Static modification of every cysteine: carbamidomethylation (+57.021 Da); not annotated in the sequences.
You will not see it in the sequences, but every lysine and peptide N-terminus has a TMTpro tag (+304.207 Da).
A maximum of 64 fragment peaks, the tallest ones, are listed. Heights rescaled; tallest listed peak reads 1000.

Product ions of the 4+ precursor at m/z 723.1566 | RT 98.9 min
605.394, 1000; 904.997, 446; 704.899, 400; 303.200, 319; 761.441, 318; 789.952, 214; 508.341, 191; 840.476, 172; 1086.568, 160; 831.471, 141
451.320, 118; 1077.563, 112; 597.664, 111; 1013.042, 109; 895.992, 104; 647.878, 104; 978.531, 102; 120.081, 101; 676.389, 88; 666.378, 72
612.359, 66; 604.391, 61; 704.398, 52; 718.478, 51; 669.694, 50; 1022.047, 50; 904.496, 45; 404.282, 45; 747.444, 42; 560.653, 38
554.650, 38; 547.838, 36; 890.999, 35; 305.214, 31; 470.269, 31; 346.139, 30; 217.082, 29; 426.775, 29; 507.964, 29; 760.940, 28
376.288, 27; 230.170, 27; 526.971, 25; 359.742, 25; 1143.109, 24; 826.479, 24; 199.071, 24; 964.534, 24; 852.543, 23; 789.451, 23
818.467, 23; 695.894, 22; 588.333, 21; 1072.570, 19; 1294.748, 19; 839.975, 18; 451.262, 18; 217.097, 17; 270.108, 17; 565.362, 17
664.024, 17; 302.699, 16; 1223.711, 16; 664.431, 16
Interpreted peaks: 451.32 is y1 | 508.34 is y2 | 605.39 is y3 | 303.20 is y3^2+ | 718.48 is y4 | 359.74 is y4^2+ | 852.54 is b2 | 426.78 is b2^2+ | 547.84 is b4^2+ | 1223.71 is b5 | 612.36 is b5^2+ | 1294.75 is b6 | 647.88 is b6^2+ | 676.39 is b7^2+ | 704.90 is b8^2+ | 761.44 is b9^2+ | 789.95 is b10^2+ | 840.48 is b11^2+ | 905.00 is b12^2+ | 978.53 is b13^2+ | 1022.05 is b14^2+ | 1086.57 is b15^2+ | 1143.11 is b16^2+ | 695.89 is b8-H2O^2+ | 831.47 is b11-H2O^2+ | 895.99 is b12-H2O^2+ | 1013.04 is b14-H2O^2+ | 1077.56 is b15-H2O^2+ | 199.07 is internal SE-H2O | 217.08 is internal SE | 120.08 is imm. F | 305.21 is intact tag
Leading candidate: KDLEEAGGLGTEFSELPGK
Reliability: 99%
Competing matches: none close
Mods: only the fixed ones | Calculated monoisotopic mass: 2888.5953 Da | Precursor mass error: +0.7 ppm | Matched intensity: 81% | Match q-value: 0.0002 | From protein: Nestin (NES, P48681) | Position in protein: 1142-1160 | Observed mass: 2888.597 Da

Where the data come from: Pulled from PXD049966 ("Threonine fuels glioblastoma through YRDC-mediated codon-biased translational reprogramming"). Sample organism: Homo sapiens. Conditions of this sample: strain: GSC456; material: glioblastoma stem cells; health: glioblastoma; fraction: 04. The protease here was trypsin. MS2 spectra: HCD, acquired on Orbitrap Fusion Lumos.